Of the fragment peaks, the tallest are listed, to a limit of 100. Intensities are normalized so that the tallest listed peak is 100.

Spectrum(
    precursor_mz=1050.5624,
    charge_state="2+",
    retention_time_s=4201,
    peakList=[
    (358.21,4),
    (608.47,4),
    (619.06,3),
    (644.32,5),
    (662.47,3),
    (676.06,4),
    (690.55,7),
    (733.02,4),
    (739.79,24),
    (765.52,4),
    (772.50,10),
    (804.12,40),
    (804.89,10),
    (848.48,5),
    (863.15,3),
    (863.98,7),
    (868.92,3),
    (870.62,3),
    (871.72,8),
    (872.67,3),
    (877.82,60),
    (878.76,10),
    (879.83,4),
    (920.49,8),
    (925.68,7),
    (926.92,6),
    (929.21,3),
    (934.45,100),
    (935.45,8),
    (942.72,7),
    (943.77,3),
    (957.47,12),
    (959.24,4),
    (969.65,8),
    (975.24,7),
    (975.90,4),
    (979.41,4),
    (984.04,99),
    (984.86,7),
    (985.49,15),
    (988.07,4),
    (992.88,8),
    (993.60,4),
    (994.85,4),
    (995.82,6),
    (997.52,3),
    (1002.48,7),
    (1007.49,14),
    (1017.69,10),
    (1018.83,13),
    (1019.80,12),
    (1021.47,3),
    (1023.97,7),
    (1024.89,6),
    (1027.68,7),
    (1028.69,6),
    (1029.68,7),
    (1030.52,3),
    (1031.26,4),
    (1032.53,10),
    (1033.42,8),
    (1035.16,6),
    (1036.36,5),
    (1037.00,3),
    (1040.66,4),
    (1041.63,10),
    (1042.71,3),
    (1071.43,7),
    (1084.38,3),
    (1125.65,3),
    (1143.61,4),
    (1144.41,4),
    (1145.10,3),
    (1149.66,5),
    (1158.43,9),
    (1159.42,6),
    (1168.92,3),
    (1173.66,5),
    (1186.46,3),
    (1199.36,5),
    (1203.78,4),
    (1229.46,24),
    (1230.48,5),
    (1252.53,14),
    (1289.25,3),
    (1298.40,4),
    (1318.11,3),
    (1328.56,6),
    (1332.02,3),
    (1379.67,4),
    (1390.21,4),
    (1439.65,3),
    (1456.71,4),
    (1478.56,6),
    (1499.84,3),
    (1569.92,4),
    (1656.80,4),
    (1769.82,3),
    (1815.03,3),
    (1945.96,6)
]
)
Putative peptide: [TMT6plex]-TLSLQVASNPIEC[Nethylmaleimide]SQR 90%
Modifications: a TMT 6/10/11-plex tag on the N-terminus and N-ethylmaleimide on C13; Formula: C86[13C]4H151N24[15N]O30S; Calculated monoisotopic mass: 2099.0884 Da; Error: +10.4 ppm; Explained intensity: 18%; Cleavages seen: 8 of 15; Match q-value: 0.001; Protein: Nuclear factor of activated T-cells, cytoplasmic 1 (Nfatc1, O88942); Measured neutral mass: 2099.110 Da; Order taken from the database: T1-L2, P10-R16
Annotated peaks: 1229.46 is y10, 957.47 is y7, 772.50 is b5, 1041.63 is precursor-H2O^2, 1158.43 is y9, 871.72 is b6, 942.72 is b7, 1029.68 is b8, 925.68 is b7-NH3, 1071.43 is y8, 1159.42 is y9 13C, 1328.56 is y11, 644.32 is b4, 1230.48 is y10 13C, 1569.92 is y13, 1456.71 is y12, 1656.80 is y14, 1143.61 is b9, 1030.52 is b8 13C, 1125.65 is b9-H2O, 943.77 is b7 13C, 1439.65 is y12-NH3, 872.67 is b6 13C

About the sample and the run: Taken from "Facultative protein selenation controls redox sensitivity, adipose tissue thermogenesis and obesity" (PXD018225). Species sampled: Mus musculus. The digest was prepared with trypsin. MS instrument: LTQ Orbitrap Velos | fragmentation: CID. Expect fragment mass errors of up to 0.5 m/z.